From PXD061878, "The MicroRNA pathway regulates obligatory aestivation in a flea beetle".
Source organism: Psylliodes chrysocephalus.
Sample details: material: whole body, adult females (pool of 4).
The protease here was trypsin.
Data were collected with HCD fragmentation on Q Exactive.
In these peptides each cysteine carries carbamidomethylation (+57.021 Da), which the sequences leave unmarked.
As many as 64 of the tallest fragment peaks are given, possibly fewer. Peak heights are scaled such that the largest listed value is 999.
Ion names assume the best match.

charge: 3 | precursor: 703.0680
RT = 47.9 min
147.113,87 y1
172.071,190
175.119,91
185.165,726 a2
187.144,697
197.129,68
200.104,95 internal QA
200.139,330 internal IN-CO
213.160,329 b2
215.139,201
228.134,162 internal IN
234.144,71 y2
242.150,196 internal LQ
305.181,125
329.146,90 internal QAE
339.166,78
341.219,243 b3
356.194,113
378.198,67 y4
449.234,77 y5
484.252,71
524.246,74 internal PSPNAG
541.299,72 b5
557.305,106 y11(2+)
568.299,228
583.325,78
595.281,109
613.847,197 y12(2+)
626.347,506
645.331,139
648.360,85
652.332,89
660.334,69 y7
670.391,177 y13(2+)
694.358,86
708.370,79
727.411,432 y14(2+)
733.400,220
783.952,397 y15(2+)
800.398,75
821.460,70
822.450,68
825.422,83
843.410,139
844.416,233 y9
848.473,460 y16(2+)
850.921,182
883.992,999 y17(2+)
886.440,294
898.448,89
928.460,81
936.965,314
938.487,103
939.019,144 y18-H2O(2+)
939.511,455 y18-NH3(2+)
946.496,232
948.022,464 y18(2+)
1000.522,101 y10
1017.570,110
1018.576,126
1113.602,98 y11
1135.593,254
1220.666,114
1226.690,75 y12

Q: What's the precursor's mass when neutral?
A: With 1.00728 as the proton mass, (m/z − 1.00728) × 3 = 2106.182 Da.

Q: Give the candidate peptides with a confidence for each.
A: VLQAEINLIIRPSPNAGSSK
Probability: 99%

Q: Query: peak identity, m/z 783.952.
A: The ion observed at m/z 783.952 is y15(2+). It represents the last 15 residues (INLIIRPSPNAGSSK), charge 2+.